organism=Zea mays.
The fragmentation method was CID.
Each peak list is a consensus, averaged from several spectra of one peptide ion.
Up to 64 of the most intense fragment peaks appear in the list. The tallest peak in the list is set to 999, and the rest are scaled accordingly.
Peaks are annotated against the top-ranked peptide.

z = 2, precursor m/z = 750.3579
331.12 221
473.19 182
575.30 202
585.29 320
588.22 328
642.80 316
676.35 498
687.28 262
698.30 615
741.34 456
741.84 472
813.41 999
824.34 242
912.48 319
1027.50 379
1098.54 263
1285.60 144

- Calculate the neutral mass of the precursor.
  The expression (m/z − 1.00728) × 2 evaluates to 1498.701 Da.

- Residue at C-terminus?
  Arginine (R).

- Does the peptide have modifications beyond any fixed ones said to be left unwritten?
  None to report.

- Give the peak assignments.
  331.12 -> b3, 473.19 -> b5, 575.30 -> y5, 585.29 -> y11++, 588.22 -> b6, 642.80 -> y12++, 676.35 -> y6, 687.28 -> b7, 741.34 -> p-H2O++, 741.84 -> p-NH3++, 813.41 -> y7, 824.34 -> b8, 912.48 -> y8, 1027.50 -> y9, 1098.54 -> y10

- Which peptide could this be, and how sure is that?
  SQDAADVHTTEVAR
Assignment confidence: 0.99

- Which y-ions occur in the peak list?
  y5, y6, y7, y8, y9, y10, y11 and y12.

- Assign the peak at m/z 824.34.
  m/z 824.34, ion b8, the first 8 residues (SQDAADVH), charge 1+.